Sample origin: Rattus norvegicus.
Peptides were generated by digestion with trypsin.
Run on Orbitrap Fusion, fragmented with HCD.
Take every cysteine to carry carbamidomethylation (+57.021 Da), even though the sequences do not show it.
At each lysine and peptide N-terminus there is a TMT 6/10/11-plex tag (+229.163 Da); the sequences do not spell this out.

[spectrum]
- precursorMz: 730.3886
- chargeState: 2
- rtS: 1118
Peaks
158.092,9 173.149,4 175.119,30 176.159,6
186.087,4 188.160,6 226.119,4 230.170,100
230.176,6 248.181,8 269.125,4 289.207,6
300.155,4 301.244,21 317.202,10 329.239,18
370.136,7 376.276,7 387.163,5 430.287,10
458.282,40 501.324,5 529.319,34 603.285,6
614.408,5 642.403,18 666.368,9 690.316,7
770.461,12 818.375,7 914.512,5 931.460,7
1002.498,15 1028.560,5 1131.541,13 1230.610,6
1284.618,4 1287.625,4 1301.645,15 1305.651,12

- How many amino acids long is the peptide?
  It contains 12 residues.

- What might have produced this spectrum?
  VEALQSGGGQER
Posterior probability: 99%

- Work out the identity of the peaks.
  158.09 [y1-NH3], 175.12 [y1], 186.09 [GQ internal], 230.17 [cleaved tag], 301.24 [a1], 329.24 [b1], 430.29 [a2], 458.28 [b2], 501.32 [a3], 529.32 [b3], 603.29 [y6], 614.41 [a4], 642.40 [b4], 690.32 [y7], 770.46 [b5], 818.38 [y8], 914.51 [b7], 931.46 [y9], 1002.50 [y10], 1028.56 [b9], 1131.54 [y11]

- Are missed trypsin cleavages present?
  The peptide contains none.

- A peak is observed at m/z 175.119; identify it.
  The ion y1 gives the peak at m/z 175.119; it corresponds to the last residue (R), charge 1+.

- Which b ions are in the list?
  b1, b2, b3, b4, b5, b7 and b9.

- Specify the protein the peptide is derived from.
  Cysteine desulfurase (Nfs1, Q99P39), residues 272 to 283.